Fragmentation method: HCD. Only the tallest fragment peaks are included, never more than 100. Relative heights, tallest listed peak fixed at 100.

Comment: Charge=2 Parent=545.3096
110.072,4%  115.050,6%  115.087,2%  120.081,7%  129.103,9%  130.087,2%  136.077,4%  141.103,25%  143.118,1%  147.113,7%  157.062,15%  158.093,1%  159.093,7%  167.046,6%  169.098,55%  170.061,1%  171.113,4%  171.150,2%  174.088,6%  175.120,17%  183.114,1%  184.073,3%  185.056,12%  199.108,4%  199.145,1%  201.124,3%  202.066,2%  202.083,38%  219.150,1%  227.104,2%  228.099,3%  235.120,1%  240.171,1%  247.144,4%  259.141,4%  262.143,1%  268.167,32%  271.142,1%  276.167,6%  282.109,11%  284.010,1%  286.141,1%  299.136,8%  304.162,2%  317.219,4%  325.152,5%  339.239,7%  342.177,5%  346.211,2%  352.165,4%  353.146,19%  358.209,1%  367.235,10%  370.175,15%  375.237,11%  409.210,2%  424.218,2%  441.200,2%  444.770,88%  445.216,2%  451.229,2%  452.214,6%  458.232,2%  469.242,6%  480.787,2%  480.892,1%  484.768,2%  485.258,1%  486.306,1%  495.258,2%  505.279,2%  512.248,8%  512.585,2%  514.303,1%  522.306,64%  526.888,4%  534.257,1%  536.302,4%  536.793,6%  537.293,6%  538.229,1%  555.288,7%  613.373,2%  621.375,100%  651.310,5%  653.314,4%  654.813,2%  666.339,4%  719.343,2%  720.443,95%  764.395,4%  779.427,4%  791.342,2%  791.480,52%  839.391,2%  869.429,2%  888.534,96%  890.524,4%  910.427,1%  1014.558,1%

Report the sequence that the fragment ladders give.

The precursor m/z of 545.3096 at charge 2+ translates to a neutral mass of 1088.605 Da.

y series, C-terminal residue first, counted from water plus a proton (19.018):
y1 175.120: +156.102 = R
y2 276.167: +101.047 = T
y3 375.237: +99.070 = V
y4 522.306: +147.069 = F
y5 621.375: +99.069 = V
y6 720.443: +99.068 = V
y7 791.480: +71.037 = A
y8 888.534: +97.054 = P
From: last y ion; to: whole peptide (MH+); difference: 201.08 = a gap consistent with N + S

Start at 1.007 (a proton) and follow the b series from the N-terminus:
b2 202.083: +201.076 = a gap consistent with N + S
b3 299.136: +97.053 = P
b4 370.175: +71.039 = A
b5 469.242: +99.067 = V

Putting the steps together: (201.076 Da)PAVVFVTR. This is not a full sequence.

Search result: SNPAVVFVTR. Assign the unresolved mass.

201.076 = SN (calculated 201.075)
Whole peptide: calculated 1088.598 Da, measured 1088.605.

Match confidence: very strong
Peaks accounted for: y1 175.12 | y2 276.17 | y3 375.24 | y4 522.31 | y5 621.38 | y6 720.44 | y7 791.48 | y8 888.53 | y8++ 444.77 | b2 202.08 | b3 299.14 | b4 370.18 | b5 469.24 | y1-NH3 158.09 | y2-NH3 259.14 | y3-NH3 358.21 | y4-NH3 505.28 | b2-H2O 184.07 | b2-NH3 185.06 | b3-NH3 282.11 | b4-H2O 352.17 | b4-NH3 353.15 | b5-H2O 451.23 | b5-NH3 452.21 | a2 174.09 | a3 271.14 | a4 342.18 | prec-H2O++ 536.30 | prec-NH3++ 536.79 | int. PA-CO 141.10 | int. AV-CO 143.12 | int. PA 169.10 | int. AV 171.11 | int. VV-CO 171.15 | int. VT-H2O 183.11 | int. VV 199.15 | int. VT 201.12 | int. VF-CO 219.15 | int. VF 247.14 | int. PAV 268.17 | int. VVF 346.21 | int. PAVV 367.24 | int. PAVVF 514.30 | int. PAVVFV 613.37 | immonium F 120.08 | prec-NH3++ isotope 537.29